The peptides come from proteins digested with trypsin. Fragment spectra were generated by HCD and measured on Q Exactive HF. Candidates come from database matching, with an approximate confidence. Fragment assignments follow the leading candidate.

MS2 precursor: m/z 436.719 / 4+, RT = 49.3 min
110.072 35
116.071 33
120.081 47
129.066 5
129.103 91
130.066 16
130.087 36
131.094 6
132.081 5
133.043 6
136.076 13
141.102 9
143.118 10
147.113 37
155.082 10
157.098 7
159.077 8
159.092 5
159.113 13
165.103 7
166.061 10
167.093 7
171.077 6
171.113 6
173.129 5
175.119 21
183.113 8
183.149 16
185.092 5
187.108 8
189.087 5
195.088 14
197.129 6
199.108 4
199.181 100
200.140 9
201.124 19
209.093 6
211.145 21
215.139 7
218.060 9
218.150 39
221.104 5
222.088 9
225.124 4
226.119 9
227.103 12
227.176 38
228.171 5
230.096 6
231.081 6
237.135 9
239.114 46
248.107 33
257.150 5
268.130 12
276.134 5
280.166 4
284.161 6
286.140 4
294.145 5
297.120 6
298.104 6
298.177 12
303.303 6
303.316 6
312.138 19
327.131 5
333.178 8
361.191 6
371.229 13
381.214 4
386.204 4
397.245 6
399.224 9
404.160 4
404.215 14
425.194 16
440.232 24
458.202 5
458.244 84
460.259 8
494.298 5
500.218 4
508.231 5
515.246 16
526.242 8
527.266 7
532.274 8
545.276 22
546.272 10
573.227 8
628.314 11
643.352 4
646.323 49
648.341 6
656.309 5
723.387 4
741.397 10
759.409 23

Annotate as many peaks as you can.
- immonium H, 110.072
- y1-H2O, 129.103
- y1-NH3, 130.087
- immonium C(cam), 133.043
- y1, 147.113
- immonium W, 159.092
- y3(2+), 167.093
- y2-H2O, 200.140
- y2-NH3, 201.124
- y2, 218.150
- b2-H2O, 221.104
- b2, 239.114
- y3, 333.178
- y4-H2O, 386.204
- internal DKC[+57.0215], 404.160
- y4, 404.215
- b3, 425.194
- b4-H2O, 508.231
- y5-NH3, 515.246
- b4, 526.242
- y5, 532.274

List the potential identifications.
THWTLDKC[+57.0215]GIQADAK
Match confidence: 0.99
Alternatives: -

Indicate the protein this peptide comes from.
Fermitin family homolog 2 (Fermt2, Q8CIB5), residues 75 to 89.

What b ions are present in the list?
b2, b3 and b4.